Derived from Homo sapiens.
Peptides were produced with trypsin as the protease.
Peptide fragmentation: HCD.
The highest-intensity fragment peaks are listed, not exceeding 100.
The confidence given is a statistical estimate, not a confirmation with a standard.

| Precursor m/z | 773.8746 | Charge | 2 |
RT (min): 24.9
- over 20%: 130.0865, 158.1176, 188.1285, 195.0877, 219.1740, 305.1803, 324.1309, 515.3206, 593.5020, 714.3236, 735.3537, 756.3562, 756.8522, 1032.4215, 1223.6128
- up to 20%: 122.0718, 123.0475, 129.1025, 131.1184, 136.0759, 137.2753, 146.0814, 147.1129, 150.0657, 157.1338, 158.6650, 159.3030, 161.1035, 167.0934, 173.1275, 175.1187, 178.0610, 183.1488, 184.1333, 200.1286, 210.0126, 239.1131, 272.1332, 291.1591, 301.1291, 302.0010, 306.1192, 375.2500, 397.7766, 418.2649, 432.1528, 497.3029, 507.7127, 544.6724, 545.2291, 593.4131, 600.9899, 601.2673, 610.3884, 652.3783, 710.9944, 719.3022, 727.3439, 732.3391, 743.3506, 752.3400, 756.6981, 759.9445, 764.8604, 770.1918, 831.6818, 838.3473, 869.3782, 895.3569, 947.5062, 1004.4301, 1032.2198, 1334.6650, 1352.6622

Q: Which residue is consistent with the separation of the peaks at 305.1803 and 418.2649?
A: A gap of 113.0846 fits leucine or isoleucine (L/I), residue mass 113.0841.

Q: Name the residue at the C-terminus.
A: Lysine, i.e. K.

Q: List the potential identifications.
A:
1. GHEFEGTHHPLGTK (0.99)

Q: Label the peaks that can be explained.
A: {"y1-H2O": 129.1025, "y1-NH3": 130.0865, "y1": 147.1129, "a2": 167.0934, "b2": 195.0877, "internal-TH": 239.1131, "y3": 305.1803, "b3-H2O": 306.1192, "b3": 324.1309, "y4": 418.2649, "y5-H2O": 497.3029, "b9-H2O^2": 507.7127, "y5": 515.3206, "y6": 652.3783, "precursor-H2O^2": 764.8604, "b8": 895.3569, "y9": 947.5062, "a9": 1004.4301, "b9": 1032.4215, "y11": 1223.6128, "y12-H2O": 1334.6650, "y12": 1352.6622}

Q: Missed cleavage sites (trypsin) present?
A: No, none.

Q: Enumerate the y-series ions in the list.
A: y1, y3, y4, y5, y6, y9, y11 and y12.

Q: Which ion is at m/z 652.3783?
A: It is y6 at m/z 652.3783: the last 6 residues (HPLGTK), charge 1+.

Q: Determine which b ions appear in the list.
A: b2, b3, b8 and b9.